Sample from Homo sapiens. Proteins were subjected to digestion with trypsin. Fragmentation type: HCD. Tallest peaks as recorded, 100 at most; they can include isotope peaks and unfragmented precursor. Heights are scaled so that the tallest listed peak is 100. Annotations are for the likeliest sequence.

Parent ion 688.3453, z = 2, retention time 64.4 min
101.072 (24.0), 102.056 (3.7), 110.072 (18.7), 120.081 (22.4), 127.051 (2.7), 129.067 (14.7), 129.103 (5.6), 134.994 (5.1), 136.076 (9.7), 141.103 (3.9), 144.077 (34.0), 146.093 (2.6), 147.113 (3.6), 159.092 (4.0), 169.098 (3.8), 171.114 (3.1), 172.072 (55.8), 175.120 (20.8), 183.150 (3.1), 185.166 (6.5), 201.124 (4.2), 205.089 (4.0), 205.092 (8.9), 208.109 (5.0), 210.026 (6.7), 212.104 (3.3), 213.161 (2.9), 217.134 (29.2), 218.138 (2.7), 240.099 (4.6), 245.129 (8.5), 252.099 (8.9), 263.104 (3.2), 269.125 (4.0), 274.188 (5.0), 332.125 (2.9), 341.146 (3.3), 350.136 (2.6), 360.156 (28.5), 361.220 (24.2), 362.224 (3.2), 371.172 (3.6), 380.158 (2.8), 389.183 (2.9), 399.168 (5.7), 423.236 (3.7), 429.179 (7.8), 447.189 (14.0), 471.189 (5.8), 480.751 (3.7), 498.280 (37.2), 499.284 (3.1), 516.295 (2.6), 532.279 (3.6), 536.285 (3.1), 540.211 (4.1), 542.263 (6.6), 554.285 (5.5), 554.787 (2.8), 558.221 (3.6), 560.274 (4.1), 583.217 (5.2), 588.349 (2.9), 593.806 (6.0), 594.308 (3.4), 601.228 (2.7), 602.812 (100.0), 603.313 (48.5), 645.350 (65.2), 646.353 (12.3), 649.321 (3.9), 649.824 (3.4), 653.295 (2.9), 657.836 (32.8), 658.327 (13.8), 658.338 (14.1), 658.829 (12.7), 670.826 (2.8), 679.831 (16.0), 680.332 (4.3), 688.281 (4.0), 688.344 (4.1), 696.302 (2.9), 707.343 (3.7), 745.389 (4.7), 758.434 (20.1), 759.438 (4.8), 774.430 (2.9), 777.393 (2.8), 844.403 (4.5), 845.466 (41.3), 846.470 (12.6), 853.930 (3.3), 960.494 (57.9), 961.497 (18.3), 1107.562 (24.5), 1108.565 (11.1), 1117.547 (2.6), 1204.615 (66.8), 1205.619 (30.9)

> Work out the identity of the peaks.
| m/z | ion |
|---|---|
| 101.07 | immonium Q |
| 110.07 | immonium H |
| 120.08 | immonium F |
| 144.08 | a1 |
| 172.07 | b1 |
| 175.12 | y1 |
| 201.12 | int(SI) |
| 217.13 | int(PF-CO) |
| 218.14 | int(PF-CO) isotope |
| 245.13 | int(PF) |
| 252.10 | b2-NH3 |
| 263.10 | int(FD) |
| 269.13 | b2 |
| 274.19 | y2 |
| 332.13 | int(FDS-H2O) |
| 350.14 | int(FDS) |
| 360.16 | int(PFD) |
| 361.22 | y3 |
| 362.22 | y3 isotope |
| 399.17 | b3-NH3 |
| 423.24 | y7^2 |
| 447.19 | int(PFDS) |
| 480.75 | y8^2 |
| 498.28 | y4 |
| 499.28 | y4 isotope |
| 554.29 | y9^2 |
| 554.79 | y9^2 isotope |
| 560.27 | int(PFDSI) |
| 593.81 | y10-H2O^2 |
| 594.31 | y10-H2O^2 isotope |
| 601.23 | b5-NH3 |
| 602.81 | y10^2 |
| 603.31 | y10^2 isotope |
| 645.35 | y5 |
| 646.35 | y5 isotope |
| 679.83 | prec-NH3^2 |
| 680.33 | prec-NH3^2 isotope |
| 688.34 | prec^2 |
| 707.34 | int(PFDSIF) |
| 758.43 | y6 |
| 759.44 | y6 isotope |
| 845.47 | y7 |
| 846.47 | y7 isotope |
| 960.49 | y8 |
| 961.50 | y8 isotope |
| 1107.56 | y9 |
| 1108.57 | y9 isotope |
| 1204.62 | y10 |
| 1205.62 | y10 isotope |

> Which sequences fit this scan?
[Carbamyl]-QPFDSIFHSVR
Est. probability: 99%

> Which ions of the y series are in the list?
y1, y2, y3, y4, y5, y6, y7, y8, y9 and y10.

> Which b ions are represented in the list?
b1 and b2.